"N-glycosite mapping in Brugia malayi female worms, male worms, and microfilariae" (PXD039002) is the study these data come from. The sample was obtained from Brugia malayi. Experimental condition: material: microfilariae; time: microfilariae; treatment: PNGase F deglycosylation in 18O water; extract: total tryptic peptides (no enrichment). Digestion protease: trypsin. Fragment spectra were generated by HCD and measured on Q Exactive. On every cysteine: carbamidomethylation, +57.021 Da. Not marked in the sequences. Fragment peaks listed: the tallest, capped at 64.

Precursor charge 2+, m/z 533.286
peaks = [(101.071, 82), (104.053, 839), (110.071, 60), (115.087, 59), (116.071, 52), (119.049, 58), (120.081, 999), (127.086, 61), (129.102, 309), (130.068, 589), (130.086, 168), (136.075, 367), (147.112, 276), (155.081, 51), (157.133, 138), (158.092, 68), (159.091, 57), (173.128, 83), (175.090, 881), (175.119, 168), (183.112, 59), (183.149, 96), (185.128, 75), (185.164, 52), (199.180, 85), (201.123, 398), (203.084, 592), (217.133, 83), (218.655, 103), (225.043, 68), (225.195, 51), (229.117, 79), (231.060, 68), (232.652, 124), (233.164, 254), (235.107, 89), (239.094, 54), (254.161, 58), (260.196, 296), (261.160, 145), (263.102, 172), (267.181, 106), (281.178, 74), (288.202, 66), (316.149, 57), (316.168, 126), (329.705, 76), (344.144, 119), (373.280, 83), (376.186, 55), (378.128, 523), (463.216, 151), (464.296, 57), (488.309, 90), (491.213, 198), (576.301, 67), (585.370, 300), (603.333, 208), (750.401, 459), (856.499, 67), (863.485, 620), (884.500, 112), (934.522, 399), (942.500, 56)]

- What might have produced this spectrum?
  MAIFDEVIK 99%

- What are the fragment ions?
    120.081 imm(F)
  175.090 a2
  104.053 imm(M)
  863.485 y7
  203.084 b2
  750.401 y6
  934.522 y8
  201.123 internal-EV-CO
  129.102 y1-H2O
  260.196 y2
  147.112 y1
  233.164 internal-IF-CO
  603.333 y5
  491.213 internal-FDEV
  263.102 internal-FD
  130.086 y1-NH3
  261.160 internal-IF
  157.133 internal-AI-CO
  316.168 b3
  344.144 internal-DEV
  488.309 y4
  235.107 internal-FD-CO
  229.117 internal-EV
  185.128 internal-AI
  376.186 internal-IFD
Looks chimeric with: LPRPPPPEMPLSLR/3 at m/z 533.97, with y1 175.119, y2 288.202, b4 464.296, y5 585.370, b8 884.500, y8 942.500